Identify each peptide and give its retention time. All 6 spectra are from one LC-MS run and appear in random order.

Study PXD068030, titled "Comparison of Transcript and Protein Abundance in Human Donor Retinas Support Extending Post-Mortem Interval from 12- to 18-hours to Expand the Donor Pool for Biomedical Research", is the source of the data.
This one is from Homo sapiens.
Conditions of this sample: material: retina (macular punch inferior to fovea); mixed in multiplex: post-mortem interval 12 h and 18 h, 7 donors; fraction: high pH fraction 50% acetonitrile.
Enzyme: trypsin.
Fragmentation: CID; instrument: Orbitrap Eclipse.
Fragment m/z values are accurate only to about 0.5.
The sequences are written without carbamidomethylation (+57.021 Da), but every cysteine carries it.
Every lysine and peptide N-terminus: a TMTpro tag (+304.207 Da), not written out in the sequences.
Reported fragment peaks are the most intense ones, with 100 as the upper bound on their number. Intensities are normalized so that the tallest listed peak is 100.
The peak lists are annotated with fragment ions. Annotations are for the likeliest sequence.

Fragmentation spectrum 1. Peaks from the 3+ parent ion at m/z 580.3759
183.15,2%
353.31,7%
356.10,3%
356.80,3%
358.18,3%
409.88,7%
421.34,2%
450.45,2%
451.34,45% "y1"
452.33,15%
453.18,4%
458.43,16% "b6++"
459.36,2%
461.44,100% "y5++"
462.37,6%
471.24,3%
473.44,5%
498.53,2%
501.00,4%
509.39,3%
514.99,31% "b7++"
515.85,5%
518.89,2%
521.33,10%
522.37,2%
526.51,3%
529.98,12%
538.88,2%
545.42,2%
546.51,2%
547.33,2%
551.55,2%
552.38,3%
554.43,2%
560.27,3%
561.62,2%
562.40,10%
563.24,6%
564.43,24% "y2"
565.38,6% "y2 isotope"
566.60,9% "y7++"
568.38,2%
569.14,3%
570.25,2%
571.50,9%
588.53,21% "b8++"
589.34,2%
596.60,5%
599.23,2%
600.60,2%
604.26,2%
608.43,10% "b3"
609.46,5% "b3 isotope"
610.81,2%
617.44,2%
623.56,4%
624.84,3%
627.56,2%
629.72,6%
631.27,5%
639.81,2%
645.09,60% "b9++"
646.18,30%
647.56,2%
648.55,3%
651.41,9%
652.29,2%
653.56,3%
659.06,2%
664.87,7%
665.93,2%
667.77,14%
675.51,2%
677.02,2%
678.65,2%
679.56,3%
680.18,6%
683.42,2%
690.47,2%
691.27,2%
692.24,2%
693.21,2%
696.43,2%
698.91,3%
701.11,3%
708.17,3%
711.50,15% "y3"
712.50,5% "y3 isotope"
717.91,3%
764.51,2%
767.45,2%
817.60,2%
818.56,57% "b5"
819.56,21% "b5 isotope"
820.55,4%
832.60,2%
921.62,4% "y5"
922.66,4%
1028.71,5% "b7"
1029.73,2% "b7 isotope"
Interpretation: FGVPIPIFIK, probability 99%
Recorded at 102.7 min

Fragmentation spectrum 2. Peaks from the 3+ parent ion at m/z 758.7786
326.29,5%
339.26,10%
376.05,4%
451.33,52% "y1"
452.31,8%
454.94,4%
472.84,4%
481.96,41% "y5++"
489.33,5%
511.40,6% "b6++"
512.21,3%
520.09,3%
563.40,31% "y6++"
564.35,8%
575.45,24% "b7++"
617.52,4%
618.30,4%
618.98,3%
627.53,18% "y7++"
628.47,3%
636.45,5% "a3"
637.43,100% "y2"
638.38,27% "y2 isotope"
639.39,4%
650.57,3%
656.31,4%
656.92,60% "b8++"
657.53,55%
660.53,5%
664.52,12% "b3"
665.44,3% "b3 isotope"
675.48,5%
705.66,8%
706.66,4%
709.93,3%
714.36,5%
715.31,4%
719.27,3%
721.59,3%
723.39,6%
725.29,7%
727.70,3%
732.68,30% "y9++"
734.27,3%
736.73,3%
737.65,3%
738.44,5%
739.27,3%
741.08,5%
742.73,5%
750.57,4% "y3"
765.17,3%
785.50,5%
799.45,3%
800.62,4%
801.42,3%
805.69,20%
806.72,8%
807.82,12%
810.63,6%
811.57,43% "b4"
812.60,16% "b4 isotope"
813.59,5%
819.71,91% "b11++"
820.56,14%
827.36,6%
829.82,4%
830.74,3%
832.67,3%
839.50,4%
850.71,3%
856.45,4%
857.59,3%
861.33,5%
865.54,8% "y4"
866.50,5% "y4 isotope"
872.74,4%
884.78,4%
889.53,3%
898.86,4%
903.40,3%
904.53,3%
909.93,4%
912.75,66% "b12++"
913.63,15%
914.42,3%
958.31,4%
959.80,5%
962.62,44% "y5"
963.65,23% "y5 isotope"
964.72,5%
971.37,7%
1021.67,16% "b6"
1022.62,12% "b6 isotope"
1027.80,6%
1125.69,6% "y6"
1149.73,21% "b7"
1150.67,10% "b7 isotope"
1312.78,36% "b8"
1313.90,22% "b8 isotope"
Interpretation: FVIFPIQYPDIWK, probability 99%
Recorded at 114.2 min

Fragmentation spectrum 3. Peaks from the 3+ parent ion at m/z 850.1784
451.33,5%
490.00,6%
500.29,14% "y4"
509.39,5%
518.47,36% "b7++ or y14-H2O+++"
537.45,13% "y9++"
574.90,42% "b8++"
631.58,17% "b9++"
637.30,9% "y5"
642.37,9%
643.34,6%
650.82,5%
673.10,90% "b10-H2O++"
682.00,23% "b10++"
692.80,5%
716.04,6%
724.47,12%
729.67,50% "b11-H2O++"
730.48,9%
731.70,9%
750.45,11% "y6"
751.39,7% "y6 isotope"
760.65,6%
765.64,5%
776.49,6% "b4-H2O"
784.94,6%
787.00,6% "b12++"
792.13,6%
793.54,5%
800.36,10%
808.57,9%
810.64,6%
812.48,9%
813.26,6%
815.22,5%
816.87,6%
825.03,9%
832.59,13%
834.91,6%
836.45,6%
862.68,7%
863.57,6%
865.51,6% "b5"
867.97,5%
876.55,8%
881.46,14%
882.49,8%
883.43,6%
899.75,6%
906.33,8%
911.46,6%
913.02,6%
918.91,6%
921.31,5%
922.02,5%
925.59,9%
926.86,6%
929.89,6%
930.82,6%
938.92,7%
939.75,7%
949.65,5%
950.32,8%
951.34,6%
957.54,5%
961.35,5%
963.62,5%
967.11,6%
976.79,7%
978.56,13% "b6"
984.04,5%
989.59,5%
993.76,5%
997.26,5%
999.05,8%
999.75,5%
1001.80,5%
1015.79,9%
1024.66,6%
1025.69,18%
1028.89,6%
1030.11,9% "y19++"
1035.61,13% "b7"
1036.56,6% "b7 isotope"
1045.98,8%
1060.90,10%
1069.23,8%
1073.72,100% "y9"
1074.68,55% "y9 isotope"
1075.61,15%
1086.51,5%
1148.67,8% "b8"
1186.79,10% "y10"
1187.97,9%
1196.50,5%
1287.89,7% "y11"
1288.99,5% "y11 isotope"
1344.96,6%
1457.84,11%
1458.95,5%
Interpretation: WTTTALGLLTIPIIIHPIDR, probability 99%
Recorded at 118.3 min

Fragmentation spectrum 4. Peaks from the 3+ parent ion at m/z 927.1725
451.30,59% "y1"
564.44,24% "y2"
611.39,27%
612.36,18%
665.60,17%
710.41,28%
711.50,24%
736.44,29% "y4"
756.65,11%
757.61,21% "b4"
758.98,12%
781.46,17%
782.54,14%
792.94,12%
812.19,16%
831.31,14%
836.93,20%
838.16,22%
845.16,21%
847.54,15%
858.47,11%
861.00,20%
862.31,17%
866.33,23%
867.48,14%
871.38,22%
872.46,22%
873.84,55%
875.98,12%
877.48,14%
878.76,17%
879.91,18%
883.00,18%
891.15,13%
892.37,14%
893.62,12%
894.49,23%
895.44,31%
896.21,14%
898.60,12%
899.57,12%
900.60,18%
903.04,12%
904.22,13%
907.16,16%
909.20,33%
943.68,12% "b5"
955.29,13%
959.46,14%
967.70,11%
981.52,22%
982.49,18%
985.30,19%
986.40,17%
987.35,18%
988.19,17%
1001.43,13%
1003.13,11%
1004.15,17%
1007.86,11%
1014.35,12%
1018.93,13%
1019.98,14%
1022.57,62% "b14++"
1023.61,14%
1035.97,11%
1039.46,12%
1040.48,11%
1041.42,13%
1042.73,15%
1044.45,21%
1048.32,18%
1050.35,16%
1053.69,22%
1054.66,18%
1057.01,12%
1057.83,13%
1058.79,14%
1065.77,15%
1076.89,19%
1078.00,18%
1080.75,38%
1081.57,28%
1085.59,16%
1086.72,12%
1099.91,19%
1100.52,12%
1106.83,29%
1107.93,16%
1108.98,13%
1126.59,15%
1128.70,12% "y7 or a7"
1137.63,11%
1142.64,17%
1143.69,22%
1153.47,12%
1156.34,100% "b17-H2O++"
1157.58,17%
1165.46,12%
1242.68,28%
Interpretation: LILLWNVYGDCDNYATLK, probability 99%
Recorded at 109.6 min

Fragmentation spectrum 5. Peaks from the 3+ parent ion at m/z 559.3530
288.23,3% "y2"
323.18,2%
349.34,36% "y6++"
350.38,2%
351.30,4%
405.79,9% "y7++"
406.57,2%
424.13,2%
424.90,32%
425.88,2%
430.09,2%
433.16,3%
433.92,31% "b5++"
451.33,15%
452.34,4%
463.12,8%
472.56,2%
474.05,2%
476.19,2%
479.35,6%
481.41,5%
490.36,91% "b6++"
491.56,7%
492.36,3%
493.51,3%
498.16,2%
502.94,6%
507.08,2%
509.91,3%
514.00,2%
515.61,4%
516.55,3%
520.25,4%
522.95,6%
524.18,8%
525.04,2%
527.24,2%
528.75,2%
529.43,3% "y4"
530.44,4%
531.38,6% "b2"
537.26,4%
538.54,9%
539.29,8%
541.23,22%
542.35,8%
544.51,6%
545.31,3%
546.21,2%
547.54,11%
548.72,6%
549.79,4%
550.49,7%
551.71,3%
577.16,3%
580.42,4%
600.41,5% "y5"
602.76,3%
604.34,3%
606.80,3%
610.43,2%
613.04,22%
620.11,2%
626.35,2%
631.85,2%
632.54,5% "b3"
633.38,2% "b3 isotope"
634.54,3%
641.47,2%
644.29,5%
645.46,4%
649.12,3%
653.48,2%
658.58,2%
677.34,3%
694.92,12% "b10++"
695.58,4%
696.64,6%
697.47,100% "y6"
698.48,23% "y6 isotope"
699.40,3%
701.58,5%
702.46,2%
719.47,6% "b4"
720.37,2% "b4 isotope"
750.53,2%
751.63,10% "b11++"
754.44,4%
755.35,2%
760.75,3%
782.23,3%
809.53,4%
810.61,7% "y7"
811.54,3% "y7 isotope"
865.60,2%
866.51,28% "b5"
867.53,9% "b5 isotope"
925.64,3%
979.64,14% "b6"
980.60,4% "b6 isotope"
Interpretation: LLTSFLPAQLLR, probability 99%
Recorded at 105.7 min

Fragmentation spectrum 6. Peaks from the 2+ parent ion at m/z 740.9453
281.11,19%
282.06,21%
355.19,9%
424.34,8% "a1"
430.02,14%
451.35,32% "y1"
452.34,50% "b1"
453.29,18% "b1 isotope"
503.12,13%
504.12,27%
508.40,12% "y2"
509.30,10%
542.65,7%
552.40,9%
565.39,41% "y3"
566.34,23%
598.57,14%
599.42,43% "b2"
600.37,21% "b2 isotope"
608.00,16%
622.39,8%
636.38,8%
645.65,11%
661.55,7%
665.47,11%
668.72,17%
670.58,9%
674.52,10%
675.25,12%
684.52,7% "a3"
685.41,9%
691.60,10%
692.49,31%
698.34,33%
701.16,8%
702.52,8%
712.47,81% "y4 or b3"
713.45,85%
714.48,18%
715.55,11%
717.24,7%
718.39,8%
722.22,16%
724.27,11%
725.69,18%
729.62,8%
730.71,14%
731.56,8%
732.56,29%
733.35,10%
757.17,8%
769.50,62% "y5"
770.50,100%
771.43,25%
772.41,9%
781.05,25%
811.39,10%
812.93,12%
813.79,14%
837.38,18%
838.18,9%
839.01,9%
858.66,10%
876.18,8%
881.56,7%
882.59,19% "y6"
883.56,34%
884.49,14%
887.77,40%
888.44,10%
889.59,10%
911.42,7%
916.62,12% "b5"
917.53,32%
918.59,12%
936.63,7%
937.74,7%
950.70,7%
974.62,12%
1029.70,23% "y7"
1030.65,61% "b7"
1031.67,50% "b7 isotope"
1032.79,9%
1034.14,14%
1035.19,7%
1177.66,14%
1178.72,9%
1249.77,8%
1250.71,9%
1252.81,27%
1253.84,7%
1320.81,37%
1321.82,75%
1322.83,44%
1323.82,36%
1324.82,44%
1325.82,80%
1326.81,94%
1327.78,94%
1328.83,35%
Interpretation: FFIGFGGK, probability 98%
Recorded at 83.4 min